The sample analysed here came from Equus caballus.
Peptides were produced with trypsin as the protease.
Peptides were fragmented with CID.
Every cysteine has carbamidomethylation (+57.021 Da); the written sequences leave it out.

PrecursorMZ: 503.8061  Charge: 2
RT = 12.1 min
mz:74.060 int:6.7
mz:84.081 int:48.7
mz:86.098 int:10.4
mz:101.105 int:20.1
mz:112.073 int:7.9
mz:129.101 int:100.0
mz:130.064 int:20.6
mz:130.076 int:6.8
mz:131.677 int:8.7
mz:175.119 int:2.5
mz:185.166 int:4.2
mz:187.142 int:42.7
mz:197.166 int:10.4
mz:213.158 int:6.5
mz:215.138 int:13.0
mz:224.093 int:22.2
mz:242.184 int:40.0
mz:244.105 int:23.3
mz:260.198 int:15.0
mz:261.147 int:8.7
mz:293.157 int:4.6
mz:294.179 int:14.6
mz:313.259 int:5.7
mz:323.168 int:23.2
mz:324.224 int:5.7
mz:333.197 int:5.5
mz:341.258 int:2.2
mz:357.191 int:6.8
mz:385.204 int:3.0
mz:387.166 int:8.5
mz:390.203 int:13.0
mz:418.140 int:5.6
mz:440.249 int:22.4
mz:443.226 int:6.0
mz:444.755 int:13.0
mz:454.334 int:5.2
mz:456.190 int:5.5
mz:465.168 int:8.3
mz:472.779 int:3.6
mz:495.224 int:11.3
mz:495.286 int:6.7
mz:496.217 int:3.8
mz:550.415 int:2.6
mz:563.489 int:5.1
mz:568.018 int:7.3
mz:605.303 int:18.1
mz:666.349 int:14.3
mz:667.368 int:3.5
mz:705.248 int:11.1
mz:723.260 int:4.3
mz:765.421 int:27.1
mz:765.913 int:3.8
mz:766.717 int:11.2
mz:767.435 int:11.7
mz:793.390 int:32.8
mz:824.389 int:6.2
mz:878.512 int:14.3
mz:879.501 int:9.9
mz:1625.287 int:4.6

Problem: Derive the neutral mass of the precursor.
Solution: 1005.598 Da; that is (m/z − 1.00728) times 2.

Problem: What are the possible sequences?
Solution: KLVIYTNR (prob. 0.99)

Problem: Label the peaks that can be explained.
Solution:
immonium T	74.06
immonium K-NH3	84.08
immonium L/I	86.10
a1	101.11
y1	175.12
b2	242.18
a3	313.26
b3-NH3	324.22
b3	341.26
y3	390.20
b4	454.33
precursor-NH3++	495.29
y5	666.35
y6	765.42
y7	878.51

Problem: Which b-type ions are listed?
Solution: b2, b3 and b4.